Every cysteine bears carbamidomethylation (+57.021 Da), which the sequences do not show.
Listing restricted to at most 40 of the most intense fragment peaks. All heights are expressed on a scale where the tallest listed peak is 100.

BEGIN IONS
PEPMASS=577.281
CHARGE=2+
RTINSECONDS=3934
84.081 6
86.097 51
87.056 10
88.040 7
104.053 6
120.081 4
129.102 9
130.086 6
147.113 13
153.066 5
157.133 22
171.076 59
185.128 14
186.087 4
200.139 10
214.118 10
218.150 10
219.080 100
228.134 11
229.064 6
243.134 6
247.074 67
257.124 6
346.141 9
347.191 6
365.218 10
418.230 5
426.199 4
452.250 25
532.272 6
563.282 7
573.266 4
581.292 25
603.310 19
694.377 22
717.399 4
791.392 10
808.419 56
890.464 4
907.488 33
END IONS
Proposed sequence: DMVNLESFAK
Estimated confidence: high
Mods: none | Bonds covered: 8 of 9 | Precursor neutral mass: 1152.547 Da
Annotated peaks: 84.081 -> immonium K-NH3; 86.097 -> immonium L/I; 87.056 -> immonium N; 88.040 -> a1; 104.053 -> immonium M; 120.081 -> immonium F; 129.102 -> y1-H2O; 130.086 -> y1-NH3; 147.113 -> y1; 200.139 -> y2-H2O; 214.118 -> int(VN); 218.150 -> y2; 219.080 -> a2; 228.134 -> int(NL); 229.064 -> b2-H2O; 243.134 -> int(LE); 247.074 -> b2; 346.141 -> b3; 365.218 -> y3; 452.250 -> y4; 563.282 -> y5-H2O; 573.266 -> b5; 581.292 -> y5; 694.377 -> y6; 791.392 -> y7-NH3; 808.419 -> y7; 890.464 -> y8-NH3; 907.488 -> y8
Likely co-fragmented peptide: ALLEQNLNNLANAAEK [z=3] - 185.128 -> b2; 347.191 -> y3; 418.230 -> y4; 532.272 -> y5; 603.310 -> y6

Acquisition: The sample derives from Segatella baroniae B14. The protease used was trypsin. These are HCD spectra acquired on Q Exactive HF.